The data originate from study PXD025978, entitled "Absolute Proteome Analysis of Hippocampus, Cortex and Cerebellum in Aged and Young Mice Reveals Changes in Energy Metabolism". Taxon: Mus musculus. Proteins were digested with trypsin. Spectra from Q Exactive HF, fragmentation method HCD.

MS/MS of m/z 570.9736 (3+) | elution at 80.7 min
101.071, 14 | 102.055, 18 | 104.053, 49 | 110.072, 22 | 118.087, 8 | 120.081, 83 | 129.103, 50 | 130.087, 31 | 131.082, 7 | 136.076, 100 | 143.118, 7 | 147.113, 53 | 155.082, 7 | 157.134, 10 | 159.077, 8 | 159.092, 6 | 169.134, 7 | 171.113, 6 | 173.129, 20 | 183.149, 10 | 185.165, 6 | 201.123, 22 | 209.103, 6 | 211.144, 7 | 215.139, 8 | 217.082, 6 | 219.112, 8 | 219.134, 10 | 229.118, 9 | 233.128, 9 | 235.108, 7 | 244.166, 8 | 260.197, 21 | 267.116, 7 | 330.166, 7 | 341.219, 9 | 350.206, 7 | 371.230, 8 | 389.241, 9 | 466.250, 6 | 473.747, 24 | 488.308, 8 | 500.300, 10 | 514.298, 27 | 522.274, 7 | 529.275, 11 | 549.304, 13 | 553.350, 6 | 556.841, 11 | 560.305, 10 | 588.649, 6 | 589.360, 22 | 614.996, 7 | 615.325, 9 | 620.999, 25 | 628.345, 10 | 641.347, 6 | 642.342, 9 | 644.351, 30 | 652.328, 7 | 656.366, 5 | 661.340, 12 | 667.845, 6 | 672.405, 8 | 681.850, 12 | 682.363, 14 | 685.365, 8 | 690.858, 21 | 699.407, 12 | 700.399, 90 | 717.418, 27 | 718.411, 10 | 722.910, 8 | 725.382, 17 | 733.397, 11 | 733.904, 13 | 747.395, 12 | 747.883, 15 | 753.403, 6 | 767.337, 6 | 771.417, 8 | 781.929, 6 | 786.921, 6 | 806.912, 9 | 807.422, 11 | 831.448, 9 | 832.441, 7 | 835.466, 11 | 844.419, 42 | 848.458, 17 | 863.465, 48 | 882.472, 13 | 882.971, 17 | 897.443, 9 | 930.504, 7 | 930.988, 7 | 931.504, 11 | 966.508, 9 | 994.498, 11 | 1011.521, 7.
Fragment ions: 147.113 = y(1); 260.197 = y(2); 389.241 = y(3); 488.308 = y(4); 589.360 = y(5); 717.418 = y(6); 848.458 = y(7); 1011.521 = y(8); 700.399 = b(6); 863.465 = b(7); 994.498 = b(8); 129.103 = y(1)-H2O; 130.087 = y(1)-NH3; 371.230 = y(3)-H2O; 699.407 = y(6)-H2O; 350.206 = y(6)-H2O(2+); 553.350 = b(5)-H2O; 672.405 = a(6); 835.466 = a(7); 966.508 = a(8); 330.166 = int(TVE); 101.071 = imm Q; 102.055 = imm E; 104.053 = imm M; 136.076 = imm Y
Assignment: IRSLTEYMQTVELK
Match confidence: 99%
PTMs: none | Monoisotopic mass: 1709.9022 Da | Intensity explained: 42% | Backbone bonds with an ion: 8 of 13 | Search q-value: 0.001 | Source protein: Kinesin heavy chain isoform 5A (Kif5a, P33175) | Taxon: Mus musculus | Precursor neutral mass: 1709.899 Da